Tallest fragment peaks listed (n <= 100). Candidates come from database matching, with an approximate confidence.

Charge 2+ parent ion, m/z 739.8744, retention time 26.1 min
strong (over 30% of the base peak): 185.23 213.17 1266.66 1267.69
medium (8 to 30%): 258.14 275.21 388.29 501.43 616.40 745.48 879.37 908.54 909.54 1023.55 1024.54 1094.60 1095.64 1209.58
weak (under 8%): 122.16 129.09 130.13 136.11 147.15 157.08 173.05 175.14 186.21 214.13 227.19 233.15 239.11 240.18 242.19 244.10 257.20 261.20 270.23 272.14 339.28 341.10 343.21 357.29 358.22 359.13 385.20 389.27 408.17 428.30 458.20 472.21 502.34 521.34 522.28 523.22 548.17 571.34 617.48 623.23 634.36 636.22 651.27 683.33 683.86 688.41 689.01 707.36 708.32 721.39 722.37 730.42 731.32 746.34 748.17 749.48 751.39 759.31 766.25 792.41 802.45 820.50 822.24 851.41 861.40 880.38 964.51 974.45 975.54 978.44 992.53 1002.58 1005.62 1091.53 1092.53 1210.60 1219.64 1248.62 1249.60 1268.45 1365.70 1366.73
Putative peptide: LVGDADYEDIIQK, almost certain, 99%
Modifications: none | Calculated mass: 1477.7300 Da | Mass error: +2.8 ppm | Bond coverage: 12 of 12 | Protein: Bifunctional protein FolD (folD, A9A4N5) | Location: 240-252 | Protein's organism: Nitrosopumilus maritimus | Residues whose order the peaks leave open: none
Peak assignments: 1266.66 (y11), 185.23 (a2), 1267.69 (y11 isotope), 213.17 (b2), 1023.55 (y8), 1094.60 (y9), 908.54 (y7), 388.29 (y3), 501.43 (y4), 616.40 (y5), 745.48 (y6), 1024.54 (y8 isotope), 1209.58 (y10), 275.21 (y2), 258.14 (y2-NH3), 1095.64 (y9 isotope), 909.54 (y7 isotope), 1365.70 (y12), 257.20 (y2-H2O), 147.15 (y1), 385.20 (b4), 129.09 (y1-H2O), 270.23 (b3), 978.44 (b9), 1249.60 (y11-NH3), 1366.73 (y12 isotope), 389.27 (y3 isotope), 357.29 (a4), 1210.60 (y10 isotope), 428.30 (a5), 617.48 (y5 isotope), 242.19 (a3), 502.34 (y4 isotope), 746.34 (y6 isotope), 1248.62 (y11-H2O), 1005.62 (y8-H2O), 571.34 (b6), 136.11 (Imm-Y), 1091.53 (b10)

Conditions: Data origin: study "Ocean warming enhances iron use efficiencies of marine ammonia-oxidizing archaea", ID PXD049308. The sample material stems from Nitrosopumilus maritimus SCM1. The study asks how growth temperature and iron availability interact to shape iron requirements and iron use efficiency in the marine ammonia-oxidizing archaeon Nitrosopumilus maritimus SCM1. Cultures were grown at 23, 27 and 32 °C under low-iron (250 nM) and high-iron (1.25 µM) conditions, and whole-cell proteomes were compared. Proteins were subjected to digestion with trypsin. These spectra were measured on Orbitrap Fusion. Low-resolution MS/MS; allow 0.5 m/z on fragment masses.